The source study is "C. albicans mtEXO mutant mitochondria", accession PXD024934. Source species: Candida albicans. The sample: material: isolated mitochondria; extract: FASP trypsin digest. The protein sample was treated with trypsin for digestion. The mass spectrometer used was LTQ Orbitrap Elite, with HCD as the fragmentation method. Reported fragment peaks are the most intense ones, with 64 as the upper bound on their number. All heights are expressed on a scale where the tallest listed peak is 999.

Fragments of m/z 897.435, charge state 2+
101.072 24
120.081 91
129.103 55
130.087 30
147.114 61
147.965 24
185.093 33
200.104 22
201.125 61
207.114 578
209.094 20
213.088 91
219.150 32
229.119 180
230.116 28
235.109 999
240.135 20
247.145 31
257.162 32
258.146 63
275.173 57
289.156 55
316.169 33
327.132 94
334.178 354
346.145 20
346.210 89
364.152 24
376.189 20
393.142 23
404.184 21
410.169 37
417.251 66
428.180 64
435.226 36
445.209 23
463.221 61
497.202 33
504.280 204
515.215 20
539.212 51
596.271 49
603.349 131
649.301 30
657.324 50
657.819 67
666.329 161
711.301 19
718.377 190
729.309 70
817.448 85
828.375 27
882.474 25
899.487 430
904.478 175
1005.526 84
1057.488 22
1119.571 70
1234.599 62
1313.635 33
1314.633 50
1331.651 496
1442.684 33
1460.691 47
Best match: SFVEPDNTSVDVSAAQK, 0.99
Monoisotopic mass: 1792.8479 Da; Explained intensity: 84%; Bond coverage: 15 of 16; Precursor neutral mass: 1792.855 Da; Residues whose order the peaks leave open: S1-F2
Peak labels:
101.072,Q immonium
120.081,F immonium
129.103,y1-18
130.087,y1-17
147.114,y1
185.093,PD-28 internal
200.104,AQ internal
201.125,VE-28 internal
207.114,a2
213.088,PD internal
219.150,FV-28 internal
229.119,VE internal
230.116,SAA internal
235.109,b2
247.145,FV internal
257.162,y2-18
258.146,y2-17
275.173,y2
316.169,b3-18
327.132,PDN internal
334.178,b3
346.210,y3
376.189,FVE internal
417.251,y4
428.180,PDNT internal
435.226,a4
445.209,b4-18
463.221,b4
504.280,y5
515.215,PDNTS internal
603.349,y6
657.324,y13-18^2+
657.819,y13-17^2+
666.329,y13^2+
718.377,y7
817.448,y8
904.478,y9
1005.526,y10
1119.571,y11
1234.599,y12
1313.635,y13-18
1314.633,y13-17
1331.651,y13
1442.684,y14-18
1460.691,y14